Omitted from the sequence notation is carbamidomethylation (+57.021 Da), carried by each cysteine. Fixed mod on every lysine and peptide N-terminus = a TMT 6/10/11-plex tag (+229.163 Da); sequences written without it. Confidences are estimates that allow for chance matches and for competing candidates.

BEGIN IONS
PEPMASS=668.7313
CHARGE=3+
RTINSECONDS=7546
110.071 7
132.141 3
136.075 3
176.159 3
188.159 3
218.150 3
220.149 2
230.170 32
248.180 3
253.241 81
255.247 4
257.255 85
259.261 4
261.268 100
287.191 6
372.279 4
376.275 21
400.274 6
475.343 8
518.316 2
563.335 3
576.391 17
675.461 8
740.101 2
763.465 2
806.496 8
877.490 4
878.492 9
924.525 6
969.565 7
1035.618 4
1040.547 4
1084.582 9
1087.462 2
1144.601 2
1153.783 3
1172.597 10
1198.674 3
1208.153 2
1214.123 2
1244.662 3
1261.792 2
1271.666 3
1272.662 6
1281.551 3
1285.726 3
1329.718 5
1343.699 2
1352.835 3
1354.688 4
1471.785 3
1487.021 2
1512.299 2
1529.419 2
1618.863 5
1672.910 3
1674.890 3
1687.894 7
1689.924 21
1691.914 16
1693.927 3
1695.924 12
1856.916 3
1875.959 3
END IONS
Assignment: GLYKDYMVTVK
Match confidence: 99%
Modified residues: only the fixed ones
Formula: C85[13C]12H157N16[15N]3O23S
Calculated mass: 2003.1734 Da
Matched intensity: 24%
Source protein: Sodium/potassium-transporting ATPase subunit beta (MGAL_10B069418, A0A8B6G2E0)
Observed mass: 2003.172 Da
Order taken from the database: none
Fragment ions: 136.075: immonium Y | 230.170: cleaved tag | 287.191: b1+ | 372.279: a2+ | 376.275: y1+ | 400.274: b2+ | 475.343: y2+ | 518.316: b5++ | 563.335: b3+ | 576.391: y3+ | 675.461: y4+ | 806.496: y5+ | 969.565: y6+ | 1035.618: b5+ | 1084.582: y7+ | 1198.674: b6+ | 1329.718: b7+

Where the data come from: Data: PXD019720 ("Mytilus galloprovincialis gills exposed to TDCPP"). Biological source: Mytilus galloprovincialis. The enzyme used for digestion was trypsin. The measurements were made on LTQ Orbitrap Elite.